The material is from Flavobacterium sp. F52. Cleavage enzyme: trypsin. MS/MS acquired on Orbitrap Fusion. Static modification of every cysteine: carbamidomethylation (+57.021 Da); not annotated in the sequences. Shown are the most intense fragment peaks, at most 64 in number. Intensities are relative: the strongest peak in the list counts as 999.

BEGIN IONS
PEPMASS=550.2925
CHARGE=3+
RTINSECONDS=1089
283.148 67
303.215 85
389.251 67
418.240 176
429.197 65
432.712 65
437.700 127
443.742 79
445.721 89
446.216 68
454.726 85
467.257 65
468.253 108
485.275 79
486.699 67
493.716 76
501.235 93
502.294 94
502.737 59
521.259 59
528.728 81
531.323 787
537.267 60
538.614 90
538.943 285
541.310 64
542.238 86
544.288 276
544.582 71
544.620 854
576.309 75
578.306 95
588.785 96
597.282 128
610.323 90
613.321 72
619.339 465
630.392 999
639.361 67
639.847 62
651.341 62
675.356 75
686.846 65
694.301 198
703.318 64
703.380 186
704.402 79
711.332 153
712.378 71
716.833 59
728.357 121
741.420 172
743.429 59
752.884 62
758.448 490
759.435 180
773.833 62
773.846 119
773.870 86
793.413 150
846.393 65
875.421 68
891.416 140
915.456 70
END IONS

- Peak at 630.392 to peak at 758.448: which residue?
  The spacing comes out at 128.056. That corresponds to glutamine (Q), residue mass 128.059.

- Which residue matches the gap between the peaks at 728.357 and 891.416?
  The residue mass of tyrosine (Y) is 163.063, which matches the gap of 163.059.

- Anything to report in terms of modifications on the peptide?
  No modification to report.

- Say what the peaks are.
  630.392: y5; 544.620: parent-NH3^3; 531.323: y4; 758.448: y6; 544.288: parent-H2O^3; 703.380: y11^2; 418.240: y3; 741.420: y6-NH3; 711.332: b6-NH3; 891.416: b7; 597.282: b5-NH3; 437.700: b7-NH3^2; 728.357: b6; 468.253: b4-NH3; 501.235: b8-H2O^2; 303.215: y2; 485.275: b4; 446.216: b7^2; 467.257: b4-H2O

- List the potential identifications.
  QDKIENYQVLDRK
Posterior probability: 0.99

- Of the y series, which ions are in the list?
  y2, y3, y4, y5, y6 and y11.

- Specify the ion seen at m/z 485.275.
  The peak at m/z 485.275 is b4: the first 4 residues (QDKI), charge 1+.

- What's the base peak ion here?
  Assignment for m/z 630.392: y5, i.e. the last 5 residues (VLDRK), charge 1+.